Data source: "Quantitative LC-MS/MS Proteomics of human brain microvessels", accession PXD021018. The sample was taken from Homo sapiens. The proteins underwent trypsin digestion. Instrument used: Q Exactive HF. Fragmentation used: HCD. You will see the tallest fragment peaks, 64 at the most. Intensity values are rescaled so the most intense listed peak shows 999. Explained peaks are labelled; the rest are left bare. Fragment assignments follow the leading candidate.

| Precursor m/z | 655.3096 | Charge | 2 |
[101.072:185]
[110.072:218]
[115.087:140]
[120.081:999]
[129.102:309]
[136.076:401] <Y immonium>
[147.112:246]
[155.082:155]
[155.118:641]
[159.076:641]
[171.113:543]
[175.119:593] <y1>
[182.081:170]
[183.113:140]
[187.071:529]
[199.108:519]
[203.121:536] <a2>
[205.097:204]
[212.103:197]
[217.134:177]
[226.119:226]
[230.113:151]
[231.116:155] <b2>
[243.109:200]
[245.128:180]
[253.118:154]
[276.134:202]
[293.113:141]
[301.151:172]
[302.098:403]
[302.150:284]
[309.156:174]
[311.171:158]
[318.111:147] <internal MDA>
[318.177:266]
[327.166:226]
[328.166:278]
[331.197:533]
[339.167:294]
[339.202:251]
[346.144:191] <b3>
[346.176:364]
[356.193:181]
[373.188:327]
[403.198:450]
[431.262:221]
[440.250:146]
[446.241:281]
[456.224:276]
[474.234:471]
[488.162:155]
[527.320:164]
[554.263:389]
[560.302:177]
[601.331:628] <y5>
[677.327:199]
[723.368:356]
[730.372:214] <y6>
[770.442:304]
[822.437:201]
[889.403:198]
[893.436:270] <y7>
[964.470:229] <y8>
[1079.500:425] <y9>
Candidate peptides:
- VMDAYEPEISR | almost certain, 99%
Theoretical neutral mass: 1308.6020 Da
Error: +2.0 ppm
Explained intensity: 20%
Bonds covered: 6 of 10
Observed mass: 1308.605 Da